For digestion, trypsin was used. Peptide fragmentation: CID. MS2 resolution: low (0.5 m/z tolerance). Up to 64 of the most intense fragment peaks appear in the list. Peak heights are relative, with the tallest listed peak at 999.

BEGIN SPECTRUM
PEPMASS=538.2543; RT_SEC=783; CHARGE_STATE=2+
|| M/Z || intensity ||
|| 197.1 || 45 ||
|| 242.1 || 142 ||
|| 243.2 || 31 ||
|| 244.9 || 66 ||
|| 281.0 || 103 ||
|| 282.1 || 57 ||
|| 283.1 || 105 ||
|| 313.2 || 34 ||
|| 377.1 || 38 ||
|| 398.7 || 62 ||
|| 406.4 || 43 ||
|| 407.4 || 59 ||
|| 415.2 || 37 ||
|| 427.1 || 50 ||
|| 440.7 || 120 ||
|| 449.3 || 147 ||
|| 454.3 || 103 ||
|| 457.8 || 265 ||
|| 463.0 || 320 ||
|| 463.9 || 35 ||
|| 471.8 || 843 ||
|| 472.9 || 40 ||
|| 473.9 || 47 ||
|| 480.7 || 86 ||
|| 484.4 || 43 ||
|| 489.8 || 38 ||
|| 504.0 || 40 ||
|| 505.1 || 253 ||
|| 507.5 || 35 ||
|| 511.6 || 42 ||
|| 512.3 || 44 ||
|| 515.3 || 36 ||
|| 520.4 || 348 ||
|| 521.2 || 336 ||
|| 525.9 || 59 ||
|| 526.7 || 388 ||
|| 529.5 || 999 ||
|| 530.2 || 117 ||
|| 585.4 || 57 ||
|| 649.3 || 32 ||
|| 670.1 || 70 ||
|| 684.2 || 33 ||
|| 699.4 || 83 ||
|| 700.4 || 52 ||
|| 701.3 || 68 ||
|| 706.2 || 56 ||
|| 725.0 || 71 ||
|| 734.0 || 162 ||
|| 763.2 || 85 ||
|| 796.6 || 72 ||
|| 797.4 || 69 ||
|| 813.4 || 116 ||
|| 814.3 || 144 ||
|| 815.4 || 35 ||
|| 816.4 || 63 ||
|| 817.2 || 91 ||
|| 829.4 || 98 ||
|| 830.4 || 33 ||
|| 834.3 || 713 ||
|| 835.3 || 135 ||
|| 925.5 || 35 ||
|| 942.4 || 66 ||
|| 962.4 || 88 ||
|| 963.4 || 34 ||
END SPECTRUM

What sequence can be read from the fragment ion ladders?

Since the precursor at m/z 538.2543 has charge 2+, its neutral mass is 1074.494 Da.

Take water plus a proton (19.018) as the start and read the y series from the C-terminus:
y(n) 377.1: +358.1 = a gap, left open
y(n) 649.3: +272.2 = a gap, left open
y(n) 706.2: +56.9 = G
y(n) 763.2: +57.0 = G
y(n) 834.3: +71.1 = A
y(n) 962.4: +128.1 = K/Q
From the final y ion to the whole peptide (MH+): 113.1 = L/I

We read the b series from the N-terminus, starting from a proton (1.007):
b2 242.1: +241.1 = a gap consistent with K/Q + L/I
b3 313.2: +71.1 = A
b(n) 427.1: +113.9 = a gap consistent with N, or G + G
b(n) 484.4: +57.3 = G
b(n) 585.4: +101.0 = T
b(n) 699.4: +114.0 = N
b(n) 813.4: +114.0 = N
b(n) 942.4: +129.0 = E
From the final b ion to the full peptide (MH+, water subtracted): 115.1 = D

The assignment is IKAGGGTNNED, and calculation gives its mass as 1074.494 Da. These steps cannot tell L from I or K from Q.

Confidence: high
Annotation: 529.5 -> precursor-H2O++; 471.8 -> b10++; 834.3 -> y9+; 242.1 -> b2+; 835.3 -> y9+ isotope; 813.4 -> b9+; 817.2 -> y9-NH3+; 962.4 -> y10+; 763.2 -> y8+; 699.4 -> b8+; 942.4 -> b10+; 244.9 -> y2-H2O+; 585.4 -> b7+; 706.2 -> y7+; 427.1 -> b5+; 484.4 -> b6+; 377.1 -> y3+; 925.5 -> b10-NH3+; 963.4 -> y10+ isotope; 313.2 -> b3+; 649.3 -> y6+